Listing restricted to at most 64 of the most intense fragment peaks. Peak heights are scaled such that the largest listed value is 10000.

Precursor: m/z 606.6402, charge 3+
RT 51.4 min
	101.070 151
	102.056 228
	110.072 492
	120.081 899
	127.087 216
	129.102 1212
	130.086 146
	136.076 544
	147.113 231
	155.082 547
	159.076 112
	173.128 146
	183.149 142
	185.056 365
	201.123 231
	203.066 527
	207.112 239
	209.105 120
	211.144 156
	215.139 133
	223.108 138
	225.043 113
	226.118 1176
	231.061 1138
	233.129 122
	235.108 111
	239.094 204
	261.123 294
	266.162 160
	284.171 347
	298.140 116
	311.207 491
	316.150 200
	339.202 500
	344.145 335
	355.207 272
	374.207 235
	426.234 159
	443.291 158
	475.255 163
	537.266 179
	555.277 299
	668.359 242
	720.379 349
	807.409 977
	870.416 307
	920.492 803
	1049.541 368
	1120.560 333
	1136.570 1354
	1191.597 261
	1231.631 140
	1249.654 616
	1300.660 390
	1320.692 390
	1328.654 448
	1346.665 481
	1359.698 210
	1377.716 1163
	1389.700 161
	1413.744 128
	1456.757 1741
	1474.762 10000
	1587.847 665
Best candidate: DDLPGALSELSDLHAHK
How sure: almost certain, 99%
PTMs: none; Molecular formula: C78H124N22O28; Monoisotopic mass: 1816.8955 Da; Error: +1.8 ppm; Explained intensity: 79%; Source protein: Hemoglobin subunit alpha (HBA, P01966); Taxon: Bos taurus; Measured neutral mass: 1816.899 Da
Assignments:
	101.070 151 = ?
	102.056 228 = imm. E
	110.072 492 = imm. H
	120.081 899 = ?
	127.087 216 = int. PG-CO
	129.102 1212 = y1-H2O+
	130.086 146 = y1-NH3+
	136.076 544 = ?
	147.113 231 = y1+
	155.082 547 = int. PG
	159.076 112 = ?
	173.128 146 = int. LS-CO
	183.149 142 = int. LP-CO
	185.056 365 = ?
	201.123 231 = int. LS
	203.066 527 = a2+
	207.112 239 = ?
	209.105 120 = int. HA
	211.144 156 = int. LP
	215.139 133 = ?
	223.108 138 = ?
	225.043 113 = ?
	226.118 1176 = int. PGA
	231.061 1138 = b2+
	233.129 122 = ?
	235.108 111 = ?
	239.094 204 = ?
	261.123 294 = ?
	266.162 160 = y2-H2O+
	284.171 347 = y2+
	298.140 116 = ?
	311.207 491 = ?
	316.150 200 = a3+
	339.202 500 = int. LPGA
	344.145 335 = b3+
	355.207 272 = y3+
	374.207 235 = ?
	426.234 159 = int. PGALS
	443.291 158 = ?
	475.255 163 = ?
	537.266 179 = ?
	555.277 299 = int. PGALSE
	668.359 242 = ?
	720.379 349 = y6+
	807.409 977 = y7+
	870.416 307 = ?
	920.492 803 = y8+
	1049.541 368 = y9+
	1120.560 333 = ?
	1136.570 1354 = y10+
	1191.597 261 = ?
	1231.631 140 = y11-H2O+
	1249.654 616 = y11+
	1300.660 390 = ?
	1320.692 390 = y12+
	1328.654 448 = ?
	1346.665 481 = ?
	1359.698 210 = y13-H2O+
	1377.716 1163 = y13+
	1389.700 161 = ?
	1413.744 128 = ?
	1456.757 1741 = y14-H2O+
	1474.762 10000 = y14+
	1587.847 665 = y15+

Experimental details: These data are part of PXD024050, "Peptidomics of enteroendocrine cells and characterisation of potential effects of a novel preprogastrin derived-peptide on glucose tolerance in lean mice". The biological source of the sample is Mus musculus. No protease digestion was performed before the peptides were measured. Instrument for these spectra: Q Exactive.